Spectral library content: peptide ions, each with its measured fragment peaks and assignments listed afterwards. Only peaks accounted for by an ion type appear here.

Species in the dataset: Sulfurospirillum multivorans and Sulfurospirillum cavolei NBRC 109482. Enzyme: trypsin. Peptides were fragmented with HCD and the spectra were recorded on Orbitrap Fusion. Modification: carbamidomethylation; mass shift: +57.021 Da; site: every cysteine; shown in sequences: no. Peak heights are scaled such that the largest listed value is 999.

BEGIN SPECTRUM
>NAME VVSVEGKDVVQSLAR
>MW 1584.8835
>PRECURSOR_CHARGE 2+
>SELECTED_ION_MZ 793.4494
# Ion m/z	Relative	Annotation
171.149	354	a2
175.119	452	y1
199.144	322	b2
268.165	353	b3-H2O
286.176	292	b3
553.299	582	b6-H2O
673.400	246	y6
694.382	999	y13^2
743.916	234	y14^2
772.469	243	y7
887.496	600	y8
1072.612	843	y10
1201.655	619	y11
1387.756	389	y13
END SPECTRUM
Reliability: 99%

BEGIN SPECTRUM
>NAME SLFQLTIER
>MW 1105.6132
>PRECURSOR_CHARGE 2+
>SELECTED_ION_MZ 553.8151
# Ion m/z	Relative	Annotation
120.081	562	imm F
158.092	48	y1-NH3
173.128	991	a2
175.119	194	y1
187.144	58	internal LT-CO
201.123	424	b2
215.139	52	internal LT
276.134	427	internal FQ
304.162	89	y2
348.192	83	b3
371.216	80	y6-H2O^2
389.219	56	internal LFQ
417.246	124	y3
445.243	78	y7-NH3^2
453.756	58	y7^2
518.294	595	y4
631.378	999	y5
741.427	53	y6-H2O
742.410	205	y6-NH3
759.437	725	y6
906.505	885	y7
END SPECTRUM
Reliability: 99%

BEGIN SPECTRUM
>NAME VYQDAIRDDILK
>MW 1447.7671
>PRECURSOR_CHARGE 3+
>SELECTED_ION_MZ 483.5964
# Ion m/z	Relative	Annotation
129.102	341	y1-H2O
130.086	291	y1-NH3
136.076	999	imm Y
147.113	535	y1
235.144	575	a2
260.197	232	y2
263.139	81	b2
292.129	70	internal YQ
373.281	109	y3
472.283	110	y8^2
529.797	123	y9^2
584.821	131	y10-H2O^2
593.826	472	y10^2
675.358	598	y11^2
943.560	58	y8
1058.589	124	y9
END SPECTRUM
Reliability: 99%

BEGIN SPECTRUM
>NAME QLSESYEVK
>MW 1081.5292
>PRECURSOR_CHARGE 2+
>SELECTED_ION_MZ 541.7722
# Ion m/z	Relative	Annotation
129.102	460	y1-H2O
130.086	246	y1-NH3
136.076	232	imm Y
147.113	522	y1
189.087	136	internal SE-CO
199.071	113	internal SE-H2O
214.155	450	a2
217.082	220	internal SE
224.139	161	b2-H2O
225.123	162	b2-NH3
242.150	102	b2
246.181	484	y2
312.155	124	b3-NH3
357.213	113	y3-H2O
375.224	121	y3
380.145	139	internal ESY
412.195	117	y7-H2O^2
532.767	906	parent-H2O^2
538.288	181	y4
625.320	671	y5
736.352	146	y6-H2O
754.363	232	y6
819.353	410	b7-H2O
841.395	999	y7
918.422	105	b8-H2O
954.480	113	y8
END SPECTRUM
Reliability: 99%